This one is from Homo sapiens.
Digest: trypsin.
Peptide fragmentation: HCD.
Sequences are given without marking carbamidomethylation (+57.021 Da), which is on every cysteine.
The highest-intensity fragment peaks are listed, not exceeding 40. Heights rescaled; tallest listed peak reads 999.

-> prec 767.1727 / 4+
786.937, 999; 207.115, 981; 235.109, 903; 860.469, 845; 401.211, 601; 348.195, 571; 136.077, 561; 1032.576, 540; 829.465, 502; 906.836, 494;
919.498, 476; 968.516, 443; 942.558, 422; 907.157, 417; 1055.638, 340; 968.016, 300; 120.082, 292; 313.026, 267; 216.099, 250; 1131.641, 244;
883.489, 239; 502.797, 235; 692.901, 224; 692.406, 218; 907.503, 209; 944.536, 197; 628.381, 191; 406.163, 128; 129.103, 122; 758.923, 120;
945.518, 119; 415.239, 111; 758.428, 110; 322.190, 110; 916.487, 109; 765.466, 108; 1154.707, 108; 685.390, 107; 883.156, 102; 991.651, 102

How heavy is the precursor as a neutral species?
By the relation M = (m/z − 1.00728) × 4, M is 3064.662 Da.

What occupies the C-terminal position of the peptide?
K = lysine.

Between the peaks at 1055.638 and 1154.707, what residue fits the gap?
Subtraction gives 99.069, which matches the residue mass of valine (V) (99.068).

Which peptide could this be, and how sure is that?
AYLAGSIKDIVSQFGMETVILHTALM[Oxidation]LK [almost certain, 99%]

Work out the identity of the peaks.
immonium F at 120.082 | y1-H2O at 129.103 | immonium Y at 136.077 | a2 at 207.115 | int SQ at 216.099 | b2 at 235.109 | b3 at 348.195 | y7²⁺ at 415.239 | y11²⁺ at 628.381 | y6 at 692.406 | y12²⁺ at 692.901 | y13²⁺ at 758.428 | y13²⁺ iso1 at 758.923 | y7-CH4SO at 765.466 | y14²⁺ at 786.937 | y7 at 829.465 | y15²⁺ at 860.469 | y24³⁺ at 883.156 | y24³⁺ iso1 at 883.489 | y25³⁺ at 906.836 | b9 at 919.498 | y8 at 942.558 | y26³⁺ at 944.536 | y17²⁺ at 968.016 | y17²⁺ iso1 at 968.516 | b10 at 1032.576 | y9 at 1055.638 | b11 at 1131.641 | y10 at 1154.707

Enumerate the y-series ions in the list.
y6, y7, y8, y9, y10, y11, y12, y13, y14, y15, y17, y24, y25 and y26.

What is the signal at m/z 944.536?
What appears at m/z 944.536 is y26³⁺, namely the last 26 residues (LAGSIKDIVSQFGMETVILHTALMLK), charge 3+.

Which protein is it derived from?
DENN domain-containing protein 10 (DENND10, Q8TCE6), residues 153 to 180.